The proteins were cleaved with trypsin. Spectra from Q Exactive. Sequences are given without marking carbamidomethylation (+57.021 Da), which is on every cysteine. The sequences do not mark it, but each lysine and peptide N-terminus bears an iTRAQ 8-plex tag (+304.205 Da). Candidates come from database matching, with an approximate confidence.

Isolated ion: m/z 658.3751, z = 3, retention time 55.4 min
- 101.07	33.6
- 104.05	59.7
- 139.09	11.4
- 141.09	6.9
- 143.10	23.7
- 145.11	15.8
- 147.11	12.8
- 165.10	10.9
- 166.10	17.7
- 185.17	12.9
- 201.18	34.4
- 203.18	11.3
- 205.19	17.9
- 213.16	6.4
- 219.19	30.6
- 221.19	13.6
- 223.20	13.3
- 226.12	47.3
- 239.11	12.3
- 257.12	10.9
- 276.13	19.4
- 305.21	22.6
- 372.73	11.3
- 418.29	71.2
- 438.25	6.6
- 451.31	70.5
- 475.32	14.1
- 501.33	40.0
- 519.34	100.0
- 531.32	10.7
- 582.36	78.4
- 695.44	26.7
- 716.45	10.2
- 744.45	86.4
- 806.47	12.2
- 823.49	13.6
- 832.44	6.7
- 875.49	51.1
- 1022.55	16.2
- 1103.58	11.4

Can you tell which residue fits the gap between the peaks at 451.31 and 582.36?
Measured gap 131.05 versus residue mass 131.04: a match to methionine (M).

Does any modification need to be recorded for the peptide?
None to report.

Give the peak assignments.
451.31 y1; 582.36 y2; 695.44 y3; 823.49 y4; 418.29 b1; 519.34 b2; 744.45 b4; 875.49 b5; 1022.55 b6; 806.47 y4-NH3; 501.33 b2-H2O; 226.12 PQ internal; 257.12 QQ internal; 276.13 FQ internal; 101.07 imm. Q; 104.05 imm. M; 305.21 whole tag

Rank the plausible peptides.
LTPQMFQQLMK
Confidence: confident
Alternatives: none close

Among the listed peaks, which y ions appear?
y1, y2, y3 and y4.

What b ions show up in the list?
b1, b2, b4, b5 and b6.

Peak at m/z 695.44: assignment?
The m/z 695.44 peak is y3, meaning the last 3 residues (LMK), charge 1+.

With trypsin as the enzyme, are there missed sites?
No.